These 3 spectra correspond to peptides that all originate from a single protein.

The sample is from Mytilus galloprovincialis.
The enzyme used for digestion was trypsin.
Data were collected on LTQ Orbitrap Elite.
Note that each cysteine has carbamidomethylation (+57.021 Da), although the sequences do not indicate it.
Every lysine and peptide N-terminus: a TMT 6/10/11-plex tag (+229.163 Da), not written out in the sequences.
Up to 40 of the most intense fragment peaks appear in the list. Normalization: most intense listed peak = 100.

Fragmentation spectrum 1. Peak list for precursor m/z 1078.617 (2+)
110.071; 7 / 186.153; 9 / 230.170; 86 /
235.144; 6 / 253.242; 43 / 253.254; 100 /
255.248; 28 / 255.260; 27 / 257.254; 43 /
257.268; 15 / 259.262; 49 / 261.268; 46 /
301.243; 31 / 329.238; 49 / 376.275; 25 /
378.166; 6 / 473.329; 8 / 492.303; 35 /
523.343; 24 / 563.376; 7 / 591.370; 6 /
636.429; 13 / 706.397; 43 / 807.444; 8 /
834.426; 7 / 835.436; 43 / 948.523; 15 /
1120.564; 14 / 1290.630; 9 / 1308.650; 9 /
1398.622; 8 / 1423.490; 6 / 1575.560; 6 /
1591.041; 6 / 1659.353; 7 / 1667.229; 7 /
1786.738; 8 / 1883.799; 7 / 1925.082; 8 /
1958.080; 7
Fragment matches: 376.28 [y1 +K], 523.34 [y2 +F], 636.43 [y3 +I], 329.24 [b1 +V], 492.30 [b2 +Y], 591.37 [b3 +V], 706.40 [b4 +D], 835.44 [b5 +E], 948.52 [b6 +I], 1120.56 [b8 +GD], 1308.65 [b10 +TS], 1290.63 [b10-18], 301.24 [a1], 563.38 [a3], 807.44 [a5], 378.17 [YVD internal], 230.17 [tag ion]
Peptide call: VYVDEIGDTSVIIFK
Confidence: very strong
Competing matches: n/a

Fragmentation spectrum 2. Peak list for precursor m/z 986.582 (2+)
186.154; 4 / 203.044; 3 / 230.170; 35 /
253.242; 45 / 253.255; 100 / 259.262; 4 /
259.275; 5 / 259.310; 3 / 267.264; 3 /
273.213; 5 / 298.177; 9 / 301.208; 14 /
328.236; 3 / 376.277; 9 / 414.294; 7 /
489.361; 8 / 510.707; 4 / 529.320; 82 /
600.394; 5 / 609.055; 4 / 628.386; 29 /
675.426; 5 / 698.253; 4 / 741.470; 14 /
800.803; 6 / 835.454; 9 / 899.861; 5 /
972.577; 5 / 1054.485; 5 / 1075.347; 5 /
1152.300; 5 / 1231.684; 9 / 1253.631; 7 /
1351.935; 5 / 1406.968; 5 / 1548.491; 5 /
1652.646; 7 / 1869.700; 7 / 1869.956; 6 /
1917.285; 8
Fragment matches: 376.28 [y1 +K], 489.36 [y2 +L], 675.43 [y4 +GE], 835.45 [y5 +C], 1231.68 [y9], 301.21 [b1 +A], 414.29 [b2 +L], 529.32 [b3 +D], 628.39 [b4 +V], 741.47 [b5 +L], 600.39 [y3-18], 273.21 [a1], 298.18 [LPS internal], 230.17 [tag ion]
Peptide call: ALDVLPSLVCGELK
Confidence: very strong
Competing matches: n/a

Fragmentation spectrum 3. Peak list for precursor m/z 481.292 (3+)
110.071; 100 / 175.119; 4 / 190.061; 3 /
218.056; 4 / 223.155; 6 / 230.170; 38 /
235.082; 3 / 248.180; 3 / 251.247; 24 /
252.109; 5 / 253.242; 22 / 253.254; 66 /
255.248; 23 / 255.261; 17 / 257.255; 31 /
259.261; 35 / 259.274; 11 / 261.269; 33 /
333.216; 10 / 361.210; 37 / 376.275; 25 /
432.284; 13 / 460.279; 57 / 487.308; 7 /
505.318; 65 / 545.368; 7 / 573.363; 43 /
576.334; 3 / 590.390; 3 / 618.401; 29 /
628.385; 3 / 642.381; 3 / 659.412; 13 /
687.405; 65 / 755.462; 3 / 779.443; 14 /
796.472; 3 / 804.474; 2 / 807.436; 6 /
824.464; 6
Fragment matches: 376.28 [y1 +K], 505.32 [y2 +E], 618.40 [y3 +I], 755.46 [y4 +H], 361.21 [b1 +M], 460.28 [b2 +V], 573.36 [b3 +I], 687.41 [b4 +N], 824.46 [b5 +H], 487.31 [y2-18], 807.44 [b5-17], 333.22 [a1], 432.28 [a2], 545.37 [a3], 659.41 [a4], 796.47 [a5], 252.11 [NH internal], 110.07 [immonium H], 230.17 [tag ion]
Peptide call: MVINHIEK
Confidence: very strong
Competing matches: n/a

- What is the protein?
  T-complex protein 1 subunit theta (MGAL_10B079740, A0A8B6CDY5).

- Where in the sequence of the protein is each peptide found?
  MVINHIEK (55-62), ALDVLPSLVCGELK (139-152), VYVDEIGDTSVIIFK (350-364).

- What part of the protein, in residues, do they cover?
  Of 544 residues, they cover 37 (7%).